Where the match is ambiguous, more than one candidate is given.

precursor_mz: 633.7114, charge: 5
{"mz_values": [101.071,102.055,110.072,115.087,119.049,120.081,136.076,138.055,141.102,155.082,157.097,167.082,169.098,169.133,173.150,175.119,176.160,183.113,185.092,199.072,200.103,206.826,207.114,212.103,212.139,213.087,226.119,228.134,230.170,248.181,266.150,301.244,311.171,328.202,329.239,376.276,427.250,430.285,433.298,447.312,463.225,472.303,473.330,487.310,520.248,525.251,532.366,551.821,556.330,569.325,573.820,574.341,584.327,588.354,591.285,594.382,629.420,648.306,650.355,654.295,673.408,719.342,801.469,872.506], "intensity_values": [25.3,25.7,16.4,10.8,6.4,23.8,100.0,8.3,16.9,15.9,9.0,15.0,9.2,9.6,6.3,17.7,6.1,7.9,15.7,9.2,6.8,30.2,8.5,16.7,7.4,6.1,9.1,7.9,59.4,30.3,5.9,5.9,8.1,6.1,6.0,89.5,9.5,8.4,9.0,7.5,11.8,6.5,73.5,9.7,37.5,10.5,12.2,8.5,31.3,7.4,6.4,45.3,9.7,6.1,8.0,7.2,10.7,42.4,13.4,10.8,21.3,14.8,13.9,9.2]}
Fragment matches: none
Candidate: unassigned
Measured neutral mass: 3163.521 Da

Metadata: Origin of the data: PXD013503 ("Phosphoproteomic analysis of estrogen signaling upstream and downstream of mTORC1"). Organism of origin: Homo sapiens. Sample details: strain: MCF-7; material: cells; mixed conditions: estrogen; estrogen plus rapamycin. Tandem mass spectra were obtained on Q Exactive.